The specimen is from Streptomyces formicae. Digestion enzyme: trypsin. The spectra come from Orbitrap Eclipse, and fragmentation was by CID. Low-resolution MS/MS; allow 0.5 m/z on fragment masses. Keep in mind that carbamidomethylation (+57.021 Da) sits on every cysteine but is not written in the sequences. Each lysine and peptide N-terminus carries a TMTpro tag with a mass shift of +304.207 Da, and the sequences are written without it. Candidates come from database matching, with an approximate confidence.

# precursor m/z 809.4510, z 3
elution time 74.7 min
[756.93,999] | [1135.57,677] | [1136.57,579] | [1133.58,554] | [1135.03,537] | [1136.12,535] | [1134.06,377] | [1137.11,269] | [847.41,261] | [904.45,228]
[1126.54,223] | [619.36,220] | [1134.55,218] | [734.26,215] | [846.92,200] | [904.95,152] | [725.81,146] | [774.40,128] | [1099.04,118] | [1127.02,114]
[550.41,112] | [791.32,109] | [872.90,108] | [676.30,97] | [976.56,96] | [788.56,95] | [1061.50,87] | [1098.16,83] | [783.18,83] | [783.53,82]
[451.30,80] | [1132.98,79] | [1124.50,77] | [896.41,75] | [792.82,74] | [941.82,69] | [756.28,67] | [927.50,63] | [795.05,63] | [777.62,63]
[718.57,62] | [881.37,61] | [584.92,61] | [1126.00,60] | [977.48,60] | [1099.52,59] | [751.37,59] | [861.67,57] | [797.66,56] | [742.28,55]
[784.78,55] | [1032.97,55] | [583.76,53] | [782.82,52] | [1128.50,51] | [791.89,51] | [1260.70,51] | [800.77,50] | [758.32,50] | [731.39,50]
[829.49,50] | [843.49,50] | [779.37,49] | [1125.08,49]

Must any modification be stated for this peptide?
No.

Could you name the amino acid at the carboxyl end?
Arginine, i.e. R.

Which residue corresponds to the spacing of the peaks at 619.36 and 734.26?
Peak-to-peak difference 114.90; matches aspartate (D), residue mass 115.03.

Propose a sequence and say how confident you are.
GAADDKGQVFFHTLGVR
Reliability: 99%
Alternative assignments: none in contention

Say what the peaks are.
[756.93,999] ? | [1135.57,677] ? | [1136.57,579] ? | [1133.58,554] ? | [1135.03,537] ? | [1136.12,535] ? | [1134.06,377] ? | [1137.11,269] ? | [847.41,261] y12++ | [904.45,228] y13++
[1126.54,223] b16++ | [619.36,220] b4 | [1134.55,218] ? | [734.26,215] b5 | [846.92,200] ? | [904.95,152] ? | [725.81,146] b9++ | [774.40,128] ? | [1099.04,118] ? | [1127.02,114] ?
[550.41,112] ? | [791.32,109] ? | [872.90,108] b11++ | [676.30,97] b8++ | [976.56,96] y8 | [788.56,95] ? | [1061.50,87] ? | [1098.16,83] ? | [783.18,83] ? | [783.53,82] ?
[451.30,80] ? | [1132.98,79] ? | [1124.50,77] ? | [896.41,75] ? | [792.82,74] ? | [941.82,69] b12++ | [756.28,67] ? | [927.50,63] ? | [795.05,63] ? | [777.62,63] ?
[718.57,62] ? | [881.37,61] ? | [584.92,61] ? | [1126.00,60] ? | [977.48,60] y8 isotope | [1099.52,59] ? | [751.37,59] ? | [861.67,57] ? | [797.66,56] ? | [742.28,55] ?
[784.78,55] ? | [1032.97,55] ? | [583.76,53] ? | [782.82,52] ? | [1128.50,51] ? | [791.89,51] ? | [1260.70,51] y11 | [800.77,50] ? | [758.32,50] ? | [731.39,50] ?
[829.49,50] y7 | [843.49,50] ? | [779.37,49] ? | [1125.08,49] ?

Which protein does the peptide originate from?
Acetylornithine deacetylase/Succinyl-diaminopimelate desuccinylase-related deacylase (KY5_5305, A0A291QFT8), residues 129 to 145; it is shared, with other genes numbering 1.

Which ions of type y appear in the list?
y7, y8, y11, y12 and y13.

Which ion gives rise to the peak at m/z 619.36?
The ion b4 gives the peak at m/z 619.36; it corresponds to the first 4 residues (GAAD), charge 1+.

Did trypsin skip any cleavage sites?
Total missed: 1 (after K6).